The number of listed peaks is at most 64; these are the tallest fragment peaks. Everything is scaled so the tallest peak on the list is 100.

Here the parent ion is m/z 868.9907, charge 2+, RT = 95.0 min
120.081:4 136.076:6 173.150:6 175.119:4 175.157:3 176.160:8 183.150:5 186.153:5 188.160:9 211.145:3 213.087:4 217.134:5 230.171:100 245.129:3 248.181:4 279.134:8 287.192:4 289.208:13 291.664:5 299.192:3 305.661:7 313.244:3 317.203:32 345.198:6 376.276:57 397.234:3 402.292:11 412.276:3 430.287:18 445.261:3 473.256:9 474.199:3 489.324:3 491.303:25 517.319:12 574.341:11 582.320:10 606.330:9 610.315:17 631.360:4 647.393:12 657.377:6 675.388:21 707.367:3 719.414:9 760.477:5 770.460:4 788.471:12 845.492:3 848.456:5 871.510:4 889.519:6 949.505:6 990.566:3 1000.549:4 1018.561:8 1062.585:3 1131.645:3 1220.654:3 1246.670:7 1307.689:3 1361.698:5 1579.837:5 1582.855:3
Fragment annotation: y1 +K[TMT6plex] at 376.276, y2 +D at 491.303, y3 +D at 606.330, y4 +L at 719.414, y5 +E at 848.456, y6 +T at 949.505, y7 +L at 1062.585, y8^2 +T at 582.320, y9 +G at 1220.654, y10 +S at 1307.689, b1 +[TMT6plex]-S at 317.203, b2 +L at 430.287, b3 +S at 517.319, b4 +G at 574.341, b5 +T at 675.388, b6 +L at 788.471, b7 +T at 889.519, b8 +E at 1018.561, b9 +L at 1131.645, b10 +D at 1246.670, b11 +D at 1361.698, b2-H2O at 412.276, b5-H2O at 657.377, b6-H2O at 770.460, b7-H2O at 871.510, b8-H2O at 1000.549, a1 at 289.208, a2 at 402.292, a3 at 489.324, a5 at 647.393, a6 at 760.477, a8 at 990.566, intact tag at 230.171
Possible sequences: {"[TMT6plex]-SLSGTLTELDDK[TMT6plex]": "firm"}
Modified residues: a TMT 6/10/11-plex tag on the N-terminus and a TMT 6/10/11-plex tag on K12 | Formula: C69[13C]8H131N15[15N]2O27 | Calculated mass: 1735.9609 Da | Backbone bonds with an ion: 11 of 11 | Source protein: Dystonin (Dst, Q91ZU6) | Location: 4678-4689 | Species: Mus musculus | Precursor neutral mass: 1735.967 Da | Order taken from the database: none

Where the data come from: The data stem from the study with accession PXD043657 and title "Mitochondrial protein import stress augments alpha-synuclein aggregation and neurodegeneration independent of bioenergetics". Sample organism: Mus musculus. Proteins were proteolysed with trypsin. Acquisition instrument: Orbitrap Fusion Lumos.